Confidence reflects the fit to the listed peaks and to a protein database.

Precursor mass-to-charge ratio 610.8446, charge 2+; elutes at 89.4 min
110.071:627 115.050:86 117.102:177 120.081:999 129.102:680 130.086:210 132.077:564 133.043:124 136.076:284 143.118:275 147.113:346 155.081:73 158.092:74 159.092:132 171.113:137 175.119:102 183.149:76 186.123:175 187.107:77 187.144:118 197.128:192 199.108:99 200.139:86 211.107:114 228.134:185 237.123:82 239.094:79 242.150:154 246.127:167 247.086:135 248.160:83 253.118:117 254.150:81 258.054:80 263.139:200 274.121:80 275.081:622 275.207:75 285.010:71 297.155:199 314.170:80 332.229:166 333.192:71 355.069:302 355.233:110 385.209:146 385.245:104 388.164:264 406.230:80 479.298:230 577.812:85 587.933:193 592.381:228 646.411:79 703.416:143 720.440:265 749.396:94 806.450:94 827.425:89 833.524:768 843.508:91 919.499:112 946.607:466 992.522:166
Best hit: NC(+57.02)ILQLFGKK, very high
Molecular formula: C55H93N15O14S
Monoisotopic mass: 1219.6747 Da
Mass error: -0.1 ppm
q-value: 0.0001
Observed mass: 1219.675 Da
Order not shown by the fragments: N1-C2
Fragment annotation: imm F 120.081, y1-H2O 129.102, y1-NH3 130.086, imm C(cam) 133.043, y1 147.113, a2 247.086, b2-NH3 258.054, b2 275.081, y2 275.207, y3 332.229, int(FGK) 333.192, int(ILQ) 355.233, b3 388.164, y4 479.298, y5 592.381, y6-NH3 703.416, y6 720.440, y7 833.524, y8 946.607

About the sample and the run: organism=Bos taurus. Conditions of this sample: material: rod outer segment membranes. Digestion was done with trypsin. Fragmentation by HCD; spectra measured on Orbitrap Exploris 480.